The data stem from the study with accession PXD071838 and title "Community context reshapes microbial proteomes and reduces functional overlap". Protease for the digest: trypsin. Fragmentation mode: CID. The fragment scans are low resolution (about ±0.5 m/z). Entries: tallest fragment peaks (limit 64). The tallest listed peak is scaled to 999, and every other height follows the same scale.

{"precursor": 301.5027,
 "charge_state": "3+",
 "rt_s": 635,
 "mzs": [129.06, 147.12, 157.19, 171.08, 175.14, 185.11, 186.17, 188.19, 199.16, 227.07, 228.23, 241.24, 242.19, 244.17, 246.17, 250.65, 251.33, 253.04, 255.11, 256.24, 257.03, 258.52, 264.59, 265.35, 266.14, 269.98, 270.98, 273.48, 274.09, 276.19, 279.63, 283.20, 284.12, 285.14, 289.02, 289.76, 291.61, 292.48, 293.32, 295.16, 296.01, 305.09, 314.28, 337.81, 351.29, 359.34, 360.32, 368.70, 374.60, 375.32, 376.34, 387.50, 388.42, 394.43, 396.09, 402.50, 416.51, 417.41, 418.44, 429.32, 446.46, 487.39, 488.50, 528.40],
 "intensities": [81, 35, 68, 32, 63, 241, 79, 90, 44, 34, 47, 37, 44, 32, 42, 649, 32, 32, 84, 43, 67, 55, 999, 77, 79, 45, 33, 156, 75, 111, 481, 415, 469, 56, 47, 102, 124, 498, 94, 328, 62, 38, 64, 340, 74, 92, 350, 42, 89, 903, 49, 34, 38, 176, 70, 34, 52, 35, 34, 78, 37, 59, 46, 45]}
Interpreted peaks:
y1+ +K: 147.12
y2+ +E: 276.19
y3+ +V: 375.32
y3++: 188.19
y5++ +DV: 295.16
y6++ +Q: 359.34
b4+: 429.32
b5+ +V: 528.40
b5++: 264.59
y1-H2O+: 129.06
y3+ 13C: 376.34
Candidate peptides:
1. KGQDVVEK [98%]
Mods: none
Chemical formula: C38H67N11O14
Theoretical neutral mass: 901.4869 Da
Mass error: -0.7 ppm
Explained intensity: 31%
Backbone bonds with an ion: 6 of 7
Observed mass: 901.486 Da
Order taken from the database: K1-G2